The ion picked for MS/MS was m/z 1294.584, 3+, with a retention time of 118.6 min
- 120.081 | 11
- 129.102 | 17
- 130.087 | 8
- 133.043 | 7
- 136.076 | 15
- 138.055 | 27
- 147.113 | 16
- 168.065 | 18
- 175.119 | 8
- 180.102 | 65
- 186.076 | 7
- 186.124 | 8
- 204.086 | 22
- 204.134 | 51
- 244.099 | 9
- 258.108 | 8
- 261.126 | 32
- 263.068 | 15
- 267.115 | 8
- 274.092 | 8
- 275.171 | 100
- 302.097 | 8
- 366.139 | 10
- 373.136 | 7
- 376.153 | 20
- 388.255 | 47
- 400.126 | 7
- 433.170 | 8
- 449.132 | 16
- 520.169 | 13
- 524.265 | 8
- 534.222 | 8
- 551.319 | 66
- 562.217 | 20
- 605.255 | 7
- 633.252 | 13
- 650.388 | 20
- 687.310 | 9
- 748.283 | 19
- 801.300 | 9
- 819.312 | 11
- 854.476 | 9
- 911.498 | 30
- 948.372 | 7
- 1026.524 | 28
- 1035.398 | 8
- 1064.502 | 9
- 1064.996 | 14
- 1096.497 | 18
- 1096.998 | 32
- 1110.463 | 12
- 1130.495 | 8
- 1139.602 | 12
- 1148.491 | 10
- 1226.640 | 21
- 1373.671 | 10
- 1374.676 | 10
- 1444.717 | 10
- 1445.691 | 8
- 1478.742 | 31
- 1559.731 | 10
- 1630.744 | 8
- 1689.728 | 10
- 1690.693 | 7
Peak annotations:
  275.17 y3
  551.32 y5
  204.13 y2
  388.26 y4
  911.50 y9
  1026.52 y10
  1226.64 y12
  650.39 y6
  129.10 y1-H2O
  147.11 y1
  136.08 immonium Y
  1139.60 y11
  120.08 immonium F
  1559.73 y15
  1374.68 y13 iso1
  1444.72 y14
  1373.67 y13
  854.48 y8
  130.09 y1-NH3
  258.11 int(GEA)
  186.12 y2-H2O
  373.14 int(GEAD)
  133.04 immonium C(cam)
Top hit: IEC(cam)VSAETTEDC(cam)IAKIMNGEADAM(ox)SLDGGFVYIAGK - 90%
Modified residues: carbamidomethylation on C3, carbamidomethylation on C12 and oxidation on M24
Molecular formula: C163H261N41O60S4
Calculated mass: 3880.7515 Da
Bond coverage: 14 of 35
Source protein: Serotransferrin (TF, P02787)
Species: Homo sapiens
Measured neutral mass: 3880.730 Da
Residues whose order the peaks leave open: I1-A21, G29-F30

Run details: The sample is from Homo sapiens. The enzyme used for digestion was trypsin. Fragmented by HCD.